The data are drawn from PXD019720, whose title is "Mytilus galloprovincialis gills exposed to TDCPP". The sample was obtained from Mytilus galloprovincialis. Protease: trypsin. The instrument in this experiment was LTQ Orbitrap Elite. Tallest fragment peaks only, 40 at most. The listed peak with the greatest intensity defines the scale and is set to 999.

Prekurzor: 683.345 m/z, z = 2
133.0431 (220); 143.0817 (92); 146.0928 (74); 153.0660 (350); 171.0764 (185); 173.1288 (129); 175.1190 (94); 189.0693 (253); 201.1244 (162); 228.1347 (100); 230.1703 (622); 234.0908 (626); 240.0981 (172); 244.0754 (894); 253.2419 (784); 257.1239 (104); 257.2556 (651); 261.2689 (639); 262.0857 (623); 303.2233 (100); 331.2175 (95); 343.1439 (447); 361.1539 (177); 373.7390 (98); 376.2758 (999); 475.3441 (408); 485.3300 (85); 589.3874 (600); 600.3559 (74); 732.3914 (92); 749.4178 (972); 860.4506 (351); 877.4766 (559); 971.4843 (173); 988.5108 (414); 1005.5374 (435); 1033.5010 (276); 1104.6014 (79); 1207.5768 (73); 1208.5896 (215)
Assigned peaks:
- y1, 376.2758
- y2, 475.3441
- y3, 589.3874
- y4, 749.4178
- y5, 877.4766
- y6, 1005.5374
- y7, 1104.6014
- b2, 262.0857
- b3, 361.1539
- y4-NH3, 732.3914
- y5-NH3, 860.4506
- y6-NH3, 988.5108
- b2-H2O, 244.0754
- b3-H2O, 343.1439
- a1, 133.0431
- a2, 234.0908
- int. TV-CO, 173.1288
- int. TV, 201.1244
- int. VQ, 228.1347
- int. QQ, 257.1239
- intact tag, 230.1703
Peptide candidates: {"C(+57.02)TVQQC(+57.02)NVK(+229.16)": 0.99}
Chemical formula: C52[13C]4H97N16[15N]O18S2
Intensity explained: 67%
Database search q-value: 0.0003
Stretches of unproven order: C1-T2